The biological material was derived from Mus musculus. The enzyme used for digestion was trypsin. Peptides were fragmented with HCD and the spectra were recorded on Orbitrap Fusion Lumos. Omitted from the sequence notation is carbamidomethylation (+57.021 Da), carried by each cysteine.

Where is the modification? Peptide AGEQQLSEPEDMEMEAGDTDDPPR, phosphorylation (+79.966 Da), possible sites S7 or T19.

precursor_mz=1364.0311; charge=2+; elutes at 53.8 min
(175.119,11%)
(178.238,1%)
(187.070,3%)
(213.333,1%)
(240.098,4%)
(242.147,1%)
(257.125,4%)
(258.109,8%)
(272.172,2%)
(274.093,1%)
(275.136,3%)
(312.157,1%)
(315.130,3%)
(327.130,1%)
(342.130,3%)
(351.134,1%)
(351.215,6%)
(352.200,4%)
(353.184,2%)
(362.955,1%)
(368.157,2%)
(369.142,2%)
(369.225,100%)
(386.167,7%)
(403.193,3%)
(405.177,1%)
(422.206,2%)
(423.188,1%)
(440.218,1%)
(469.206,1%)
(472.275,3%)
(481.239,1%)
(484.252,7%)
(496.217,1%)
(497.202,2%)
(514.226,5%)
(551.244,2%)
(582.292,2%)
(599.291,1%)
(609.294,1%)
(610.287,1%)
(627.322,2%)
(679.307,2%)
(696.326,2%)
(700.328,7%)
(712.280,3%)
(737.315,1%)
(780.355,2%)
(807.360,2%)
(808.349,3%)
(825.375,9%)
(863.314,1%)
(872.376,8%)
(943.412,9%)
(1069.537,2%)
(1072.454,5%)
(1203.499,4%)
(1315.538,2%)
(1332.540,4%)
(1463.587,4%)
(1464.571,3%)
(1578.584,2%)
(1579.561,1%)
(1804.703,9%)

The modified site is S7, giving AGEQQLS(+79.97)EPEDMEMEAGDTDDPPR. Agreement with y8 at 872.376, y9 at 943.412 and y16 at 1804.703 is found for S7 but not for T19.

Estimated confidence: 99%
Assignments: 175.119 (y1) | 187.070 (internal GE) | 240.098 (b3-H2O) | 257.125 (internal QQ) | 258.109 (b3) | 272.172 (y2) | 315.130 (internal GEQ) | 342.130 (internal PED) | 351.215 (y3-H2O) | 352.200 (y3-NH3) | 368.157 (b4-H2O) | 369.142 (b4-NH3) | 369.225 (y3) | 386.167 (b4) | 484.252 (y4) | 496.217 (b5-H2O) | 497.202 (b5-NH3) | 514.226 (b5) | 609.294 (b6-H2O) | 610.287 (b6-NH3) | 696.326 (b7-H3PO4) | 700.328 (y6) | 825.375 (b8-H3PO4) | 872.376 (y8) | 943.412 (y9) | 1072.454 (y10) | 1203.499 (y11) | 1332.540 (y12) | 1463.587 (y13) | 1804.703 (y16)